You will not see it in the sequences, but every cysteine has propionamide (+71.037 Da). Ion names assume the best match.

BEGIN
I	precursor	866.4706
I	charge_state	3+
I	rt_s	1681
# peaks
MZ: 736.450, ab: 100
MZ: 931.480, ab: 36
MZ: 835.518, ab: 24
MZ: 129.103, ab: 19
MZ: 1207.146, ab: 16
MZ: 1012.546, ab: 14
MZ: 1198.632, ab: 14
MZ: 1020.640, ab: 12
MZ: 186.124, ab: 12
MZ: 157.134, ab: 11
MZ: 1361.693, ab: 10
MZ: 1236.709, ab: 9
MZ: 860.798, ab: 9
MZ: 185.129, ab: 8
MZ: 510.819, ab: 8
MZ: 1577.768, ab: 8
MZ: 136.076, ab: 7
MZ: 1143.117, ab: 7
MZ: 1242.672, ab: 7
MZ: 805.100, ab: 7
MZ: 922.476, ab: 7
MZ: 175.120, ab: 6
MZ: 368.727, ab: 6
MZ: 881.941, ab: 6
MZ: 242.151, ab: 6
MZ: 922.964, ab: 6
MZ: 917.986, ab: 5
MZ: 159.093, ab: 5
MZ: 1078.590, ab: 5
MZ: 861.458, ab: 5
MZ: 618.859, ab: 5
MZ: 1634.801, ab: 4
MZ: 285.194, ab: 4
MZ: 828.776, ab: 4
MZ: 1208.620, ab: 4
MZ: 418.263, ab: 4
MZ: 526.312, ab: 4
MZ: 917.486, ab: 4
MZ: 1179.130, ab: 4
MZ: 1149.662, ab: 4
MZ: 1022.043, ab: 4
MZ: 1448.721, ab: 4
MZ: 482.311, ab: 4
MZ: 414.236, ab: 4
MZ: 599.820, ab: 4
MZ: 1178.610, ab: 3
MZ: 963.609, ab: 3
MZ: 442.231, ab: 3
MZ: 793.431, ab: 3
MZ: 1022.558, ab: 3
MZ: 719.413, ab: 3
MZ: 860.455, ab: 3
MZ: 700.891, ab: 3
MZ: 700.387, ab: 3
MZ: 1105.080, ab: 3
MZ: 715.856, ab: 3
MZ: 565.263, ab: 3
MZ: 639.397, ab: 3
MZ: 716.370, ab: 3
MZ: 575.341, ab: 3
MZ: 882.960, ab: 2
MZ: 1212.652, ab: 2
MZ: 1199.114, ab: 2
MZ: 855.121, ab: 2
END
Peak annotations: 175.120 y1, 526.312 y4, 639.397 y5, 736.450 y6, 368.727 y6 2+, 835.518 y7, 418.263 y7 2+, 963.609 y8, 482.311 y8 2+, 1020.640 y9, 510.819 y9 2+, 575.341 y10 2+, 1236.709 y11, 618.859 y11 2+, 700.387 y12 2+, 793.431 y13 2+, 1022.043 y17 2+, 1078.590 y18 2+, 1143.117 y19 2+, 1207.146 y21 2+, 805.100 y21 3+, 1242.672 y22 2+, 828.776 y22 3+, 185.129 b2, 242.151 b3, 442.231 b5, 1012.546 b10, 1198.632 b11, 599.820 b11 2+, 1361.693 b12, 1448.721 b13, 1577.768 b14, 1634.801 b15, 881.941 b16 2+, 931.480 b17 2+, 1105.080 b20 2+, 186.124 y3-H2O 2+, 715.856 b13-H2O 2+, 922.476 b17-H2O 2+, 922.964 b17-NH3 2+, 157.134 a2, 414.236 a5, 860.798 parent-NH3 3+, 285.194 internal-GKV, 136.076 imm(Y), 159.093 imm(W), 700.891 y12 2+ isotope
Top hit: LAGAEIARTEWYSEGKVPLHTLR
Estimated confidence: 99%
Next best: none found
Mods: none | Chemical formula: C117H185N33O34 | Mass error: +5.3 ppm | Explained intensity: 86% | Bond coverage: 18 of 22 | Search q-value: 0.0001

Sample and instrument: The sample is from Desulfofundulus sp. TPOSR. Sample conditions: strain: TPOSR (DSM 110707); genome: GCF_011393055.1; material: cells; treatment: lactate (20 mM) as electron donor; time: mid-exponential phase. Peptides were produced with trypsin as the protease. Acquired on Orbitrap Exploris 480 with HCD.